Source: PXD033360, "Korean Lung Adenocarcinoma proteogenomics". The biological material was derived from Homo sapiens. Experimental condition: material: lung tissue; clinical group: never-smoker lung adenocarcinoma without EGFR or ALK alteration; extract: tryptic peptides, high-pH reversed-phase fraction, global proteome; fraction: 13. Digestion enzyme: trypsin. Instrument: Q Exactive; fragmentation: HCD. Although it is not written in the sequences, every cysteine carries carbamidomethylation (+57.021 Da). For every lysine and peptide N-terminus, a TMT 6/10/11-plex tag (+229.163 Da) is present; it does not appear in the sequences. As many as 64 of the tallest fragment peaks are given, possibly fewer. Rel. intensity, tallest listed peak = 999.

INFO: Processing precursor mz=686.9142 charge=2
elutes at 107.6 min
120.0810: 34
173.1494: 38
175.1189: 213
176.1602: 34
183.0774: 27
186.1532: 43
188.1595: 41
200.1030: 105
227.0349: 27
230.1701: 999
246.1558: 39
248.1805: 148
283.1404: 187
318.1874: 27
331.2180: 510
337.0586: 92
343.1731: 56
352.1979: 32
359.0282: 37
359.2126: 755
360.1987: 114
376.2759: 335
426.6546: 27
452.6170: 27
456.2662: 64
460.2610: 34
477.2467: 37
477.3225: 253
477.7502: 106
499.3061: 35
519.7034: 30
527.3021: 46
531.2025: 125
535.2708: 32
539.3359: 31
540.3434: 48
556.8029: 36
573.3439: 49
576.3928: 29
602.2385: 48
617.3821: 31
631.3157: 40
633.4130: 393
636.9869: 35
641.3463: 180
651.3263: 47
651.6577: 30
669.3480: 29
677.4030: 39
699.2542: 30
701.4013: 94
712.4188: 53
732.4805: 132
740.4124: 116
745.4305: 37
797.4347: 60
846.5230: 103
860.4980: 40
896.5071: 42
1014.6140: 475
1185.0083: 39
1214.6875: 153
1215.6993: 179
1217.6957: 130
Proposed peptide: EPANVGVTK - very high, 99%
Monoisotopic mass: 1371.8128 Da
Precursor mass error: +0.8 ppm
Intensity explained: 64%
Backbone bonds with an ion: 8 of 8
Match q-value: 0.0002
Source protein: Tubulin polymerization-promoting protein family member 3 (TPPP3, Q9BW30)
Protein positions: 107-115
Measured neutral mass: 1371.814 Da
Residues the ladder does not order: none
Annotation: 230.1701 (intact tag) | 359.2126 (b1) | 331.2180 (a1) | 1014.6140 (y8) | 633.4130 (y4) | 376.2759 (y1) | 477.3225 (y2) | 283.1404 (internal-PAN) | 641.3463 (b4) | 732.4805 (y5) | 740.4124 (b5) | 846.5230 (y6) | 456.2662 (b2) | 797.4347 (b6) | 712.4188 (a5) | 527.3021 (b3) | 896.5071 (b7) | 499.3061 (a3) | 576.3928 (y3)